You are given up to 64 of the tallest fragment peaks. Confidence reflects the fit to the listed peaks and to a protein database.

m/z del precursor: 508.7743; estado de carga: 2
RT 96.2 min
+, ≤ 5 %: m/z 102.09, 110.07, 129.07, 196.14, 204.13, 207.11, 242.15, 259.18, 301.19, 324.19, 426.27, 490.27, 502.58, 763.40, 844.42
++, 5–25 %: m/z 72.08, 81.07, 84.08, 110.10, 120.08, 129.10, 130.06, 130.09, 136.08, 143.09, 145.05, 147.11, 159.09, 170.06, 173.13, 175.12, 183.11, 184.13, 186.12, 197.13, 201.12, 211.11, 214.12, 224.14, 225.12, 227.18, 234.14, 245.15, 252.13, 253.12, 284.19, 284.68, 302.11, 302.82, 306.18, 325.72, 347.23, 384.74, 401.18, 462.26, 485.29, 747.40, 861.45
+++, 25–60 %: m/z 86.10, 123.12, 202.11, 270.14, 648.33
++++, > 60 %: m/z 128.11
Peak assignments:
| m/z | ion |
|---|---|
| 72.08 | imm(V) |
| 84.08 | imm(K-17) |
| 86.10 | imm(L/I) |
| 128.11 | a1 |
| 129.10 | y1-18 |
| 130.09 | y1-17 |
| 147.11 | y1 |
| 159.09 | imm(W) |
| 173.13 | internal LS-28 |
| 183.11 | internal LS-18 |
| 186.12 | internal NV-28 |
| 201.12 | internal LS |
| 214.12 | internal NV |
| 234.14 | y2 |
| 242.15 | a2 |
| 252.13 | b2-18 |
| 253.12 | b2-17 |
| 270.14 | b2 |
| 302.11 | internal WD |
| 347.23 | y3 |
| 401.18 | internal VWD |
| 462.26 | y4 |
| 648.33 | y5 |
| 747.40 | y6 |
| 844.42 | y7-17 |
| 861.45 | y7 |
Potential peptides:
  (ac)-LNVWDLSK (confidence 0.80)
  other (confidence 0.20)
Observed mass: 1015.534 Da

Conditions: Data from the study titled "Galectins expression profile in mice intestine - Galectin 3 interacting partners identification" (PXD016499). The origin of the sample is Mus musculus. Recorded for this sample: strain: C57BL/6; material: jejunum enterocytes. Enzyme: trypsin. Acquired with HCD fragmentation.